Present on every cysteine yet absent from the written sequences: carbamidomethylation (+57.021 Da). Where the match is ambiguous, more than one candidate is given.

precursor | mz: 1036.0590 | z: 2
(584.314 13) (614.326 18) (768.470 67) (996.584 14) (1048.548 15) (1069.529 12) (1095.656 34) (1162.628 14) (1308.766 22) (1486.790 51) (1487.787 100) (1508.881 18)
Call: YDGQVSLNVVIDPAVVGGLR (90%)
Molecular formula: C92H151N25O29
Monoisotopic mass: 2070.1110 Da
Precursor error: -3.6 ppm
Share of listed intensity explained: 41%
Cleavages seen: 5 of 19
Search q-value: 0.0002
Observed mass: 2070.103 Da
Order not fixed by the main ion series: Y1-V5, S6-L7, N8-V9, I11-D12, P13-R20
Assignments: 768.470 -> y8, 996.584 -> y10, 1095.656 -> y11, 1308.766 -> y13, 1508.881 -> y15

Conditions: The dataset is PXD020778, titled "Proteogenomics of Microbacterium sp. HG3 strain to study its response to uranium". The sample originates from Microbacterium sp. Conditions of this sample: strain: HG3. The digestion used trypsin. The experiment used Q Exactive HF as its mass spectrometer.